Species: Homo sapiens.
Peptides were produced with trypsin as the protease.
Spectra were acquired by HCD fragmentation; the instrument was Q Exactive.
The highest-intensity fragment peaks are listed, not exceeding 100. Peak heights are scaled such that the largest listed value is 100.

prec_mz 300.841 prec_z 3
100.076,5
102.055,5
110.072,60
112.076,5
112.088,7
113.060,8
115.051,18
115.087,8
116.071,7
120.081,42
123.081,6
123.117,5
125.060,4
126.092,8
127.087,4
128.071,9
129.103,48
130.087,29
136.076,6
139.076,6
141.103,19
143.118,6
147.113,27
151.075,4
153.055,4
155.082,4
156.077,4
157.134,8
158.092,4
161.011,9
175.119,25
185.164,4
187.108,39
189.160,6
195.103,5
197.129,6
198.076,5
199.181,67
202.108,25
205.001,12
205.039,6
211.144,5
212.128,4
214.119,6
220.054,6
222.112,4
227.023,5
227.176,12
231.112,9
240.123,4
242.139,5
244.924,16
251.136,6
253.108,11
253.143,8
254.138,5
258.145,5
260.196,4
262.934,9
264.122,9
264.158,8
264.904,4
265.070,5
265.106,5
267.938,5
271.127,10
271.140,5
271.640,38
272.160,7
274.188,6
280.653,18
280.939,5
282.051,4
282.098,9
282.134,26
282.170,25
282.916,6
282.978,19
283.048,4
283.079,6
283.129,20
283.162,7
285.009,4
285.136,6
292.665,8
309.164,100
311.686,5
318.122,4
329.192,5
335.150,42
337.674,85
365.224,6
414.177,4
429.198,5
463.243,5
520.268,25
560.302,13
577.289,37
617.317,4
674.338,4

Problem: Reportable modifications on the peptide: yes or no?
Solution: Yep: carbamidomethylation on C6.

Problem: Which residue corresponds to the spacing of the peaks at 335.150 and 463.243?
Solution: Gap of 128.093 observed, consistent with residue mass 128.095 for lysine (K).

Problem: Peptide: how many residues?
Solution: It has 7 residues.

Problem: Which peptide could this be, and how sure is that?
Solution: LLNPKC(+57.02)R
Chance of being right: 0.98
Alternative assignments: none found

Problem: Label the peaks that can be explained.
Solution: Imm-R-NH3 at 112.088, y1-NH3 at 158.092, y1 at 175.119, a2 at 199.181, b2 at 227.176, y4^2 at 280.653, y2-NH3 at 318.122, y2 at 335.150, y5^2 at 337.674, y3 at 463.243, y4 at 560.302, y5 at 674.338

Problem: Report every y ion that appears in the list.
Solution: y1, y2, y3, y4 and y5.

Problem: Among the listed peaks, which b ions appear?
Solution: b2.

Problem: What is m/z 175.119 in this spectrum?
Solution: The ion y1 gives the peak at m/z 175.119; it corresponds to the last residue (R), charge 1+.